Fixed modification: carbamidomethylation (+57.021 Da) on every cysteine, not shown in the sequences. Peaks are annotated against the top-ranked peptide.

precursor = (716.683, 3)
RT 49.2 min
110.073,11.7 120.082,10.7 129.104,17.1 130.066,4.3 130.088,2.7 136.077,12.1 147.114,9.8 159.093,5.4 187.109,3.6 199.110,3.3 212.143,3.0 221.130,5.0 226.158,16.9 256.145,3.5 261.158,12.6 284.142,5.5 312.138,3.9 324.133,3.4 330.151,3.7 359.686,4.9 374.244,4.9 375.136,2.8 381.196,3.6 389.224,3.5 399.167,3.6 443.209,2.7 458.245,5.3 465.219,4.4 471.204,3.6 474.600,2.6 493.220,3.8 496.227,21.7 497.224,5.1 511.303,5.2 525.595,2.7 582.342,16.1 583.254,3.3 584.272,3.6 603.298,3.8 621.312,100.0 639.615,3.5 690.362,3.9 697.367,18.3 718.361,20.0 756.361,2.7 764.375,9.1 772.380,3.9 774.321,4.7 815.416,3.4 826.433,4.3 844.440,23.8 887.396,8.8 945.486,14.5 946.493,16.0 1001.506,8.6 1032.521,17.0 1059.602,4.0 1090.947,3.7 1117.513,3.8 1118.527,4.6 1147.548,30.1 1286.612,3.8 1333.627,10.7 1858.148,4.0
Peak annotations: y1 (147.114), y2 (261.158), y3 (374.244), y4 (511.303), y5 (582.342), y6 (697.367), y7 (844.440), y8 (945.486), y9 (1032.521), y10 (1147.548), y11 (1333.627), y13(2+) (764.375), b2 (226.158), b4 (458.245), b5 (621.312), b6 (718.361), b6(2+) (359.686), b7 (815.416), b8 (1001.506), y1-18 (129.104), y1-17 (130.088), y7-18 (826.433), b5-18 (603.298), b11-18 (1286.612), internal-PT (199.110), internal-PW-28 (256.145), internal-PW (284.142), internal-PTM-18 (312.138), internal-DAH (324.133), internal-PTM (330.151), internal-PPW (381.196), internal-PWD (399.167), internal-FDAH (471.204), internal-PPWD (496.227), internal-PPWDS (583.254), immonium H (110.073), immonium F (120.082), immonium Y (136.077), immonium W (159.093), y8 M+1 (946.493)
Best hit: KPTMYPPWDSTFDAHINK
Confidence in the match: firm, 99%
Other possibilities: none found
Calculated mass: 2147.0146 Da | Intensity explained: 83% | Protein match: Protein kinase C theta type (PRKCQ, Q04759) | Residues the ladder does not order: K1-P2, T3-M4

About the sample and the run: Sample source (organism): Homo sapiens. Proteolysis was carried out with trypsin. Note that fragmentation was by HCD.